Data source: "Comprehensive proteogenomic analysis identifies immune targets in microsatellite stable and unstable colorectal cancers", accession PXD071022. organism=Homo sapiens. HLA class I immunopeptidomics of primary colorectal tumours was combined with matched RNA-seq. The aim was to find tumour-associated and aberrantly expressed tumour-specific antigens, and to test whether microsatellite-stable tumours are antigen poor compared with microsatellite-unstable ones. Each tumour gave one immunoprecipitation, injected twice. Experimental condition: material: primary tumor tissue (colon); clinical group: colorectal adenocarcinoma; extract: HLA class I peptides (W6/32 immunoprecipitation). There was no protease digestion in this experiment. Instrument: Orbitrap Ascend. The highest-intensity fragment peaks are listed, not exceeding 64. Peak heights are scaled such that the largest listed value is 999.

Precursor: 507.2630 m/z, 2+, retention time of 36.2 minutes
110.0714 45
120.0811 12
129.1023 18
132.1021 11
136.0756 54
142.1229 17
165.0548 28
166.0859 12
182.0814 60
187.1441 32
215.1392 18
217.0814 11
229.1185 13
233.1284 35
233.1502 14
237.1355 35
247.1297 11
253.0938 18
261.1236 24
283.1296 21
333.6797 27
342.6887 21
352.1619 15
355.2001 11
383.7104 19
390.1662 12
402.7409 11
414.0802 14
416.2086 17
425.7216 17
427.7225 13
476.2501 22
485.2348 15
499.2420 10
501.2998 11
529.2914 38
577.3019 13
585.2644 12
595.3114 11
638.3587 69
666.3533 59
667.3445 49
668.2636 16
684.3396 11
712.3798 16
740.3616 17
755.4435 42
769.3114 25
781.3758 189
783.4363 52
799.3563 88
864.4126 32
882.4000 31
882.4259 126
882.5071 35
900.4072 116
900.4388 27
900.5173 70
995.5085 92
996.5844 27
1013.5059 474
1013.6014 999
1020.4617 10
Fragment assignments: y1 (132.1021), y2 (233.1502), y4 (485.2348), b3 (416.2086), b4 (529.2914), b5 (666.3533), b5++ (333.6797), b6 (781.3758), b7 (882.4259), y2-H2O (215.1392), b7-H2O (864.4126), a4 (501.2998), a5 (638.3587), Imm-H (110.0714)
Best candidate: MRQIHDTL
Estimated confidence: almost certain
Molecular formula: C42H72N14O13S; Precursor error: -0.9 ppm; Matched intensity: 19%; Backbone bonds with an ion: 5 of 7; Precursor neutral mass: 1012.511 Da